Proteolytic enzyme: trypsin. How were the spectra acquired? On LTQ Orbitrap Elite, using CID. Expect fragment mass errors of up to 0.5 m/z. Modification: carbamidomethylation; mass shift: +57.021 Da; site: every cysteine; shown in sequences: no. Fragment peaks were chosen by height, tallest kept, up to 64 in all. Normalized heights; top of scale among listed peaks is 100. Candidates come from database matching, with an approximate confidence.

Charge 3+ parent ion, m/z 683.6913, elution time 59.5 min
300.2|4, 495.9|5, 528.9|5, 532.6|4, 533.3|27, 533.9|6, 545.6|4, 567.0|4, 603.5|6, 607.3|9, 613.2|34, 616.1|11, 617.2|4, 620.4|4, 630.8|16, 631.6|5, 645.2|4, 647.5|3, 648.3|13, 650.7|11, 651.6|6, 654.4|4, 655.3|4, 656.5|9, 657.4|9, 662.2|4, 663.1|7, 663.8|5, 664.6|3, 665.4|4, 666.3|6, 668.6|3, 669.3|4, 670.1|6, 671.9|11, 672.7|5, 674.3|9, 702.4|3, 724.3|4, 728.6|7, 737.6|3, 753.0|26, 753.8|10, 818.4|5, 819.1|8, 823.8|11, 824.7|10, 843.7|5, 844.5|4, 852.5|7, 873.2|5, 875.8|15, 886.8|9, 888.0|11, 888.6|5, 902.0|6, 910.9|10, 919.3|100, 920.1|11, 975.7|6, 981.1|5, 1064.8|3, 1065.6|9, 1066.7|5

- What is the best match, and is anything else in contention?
  1) VLSNMGAHFGGYLVKAEQK | 99%

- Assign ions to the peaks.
  y6 702.4
y11^2 620.4
y14^2 753.0
y16^2 875.8
y17^2 919.3
y17^3 613.2
y18^2 975.7
y18^3 650.7
b3 300.2
b13^2 674.3
b16^2 823.8
b17^2 888.0

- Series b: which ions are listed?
  b3, b13, b16 and b17.

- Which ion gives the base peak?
  At m/z 919.3: y17^2, corresponding to the last 17 residues (SNMGAHFGGYLVKAEQK), charge 2+.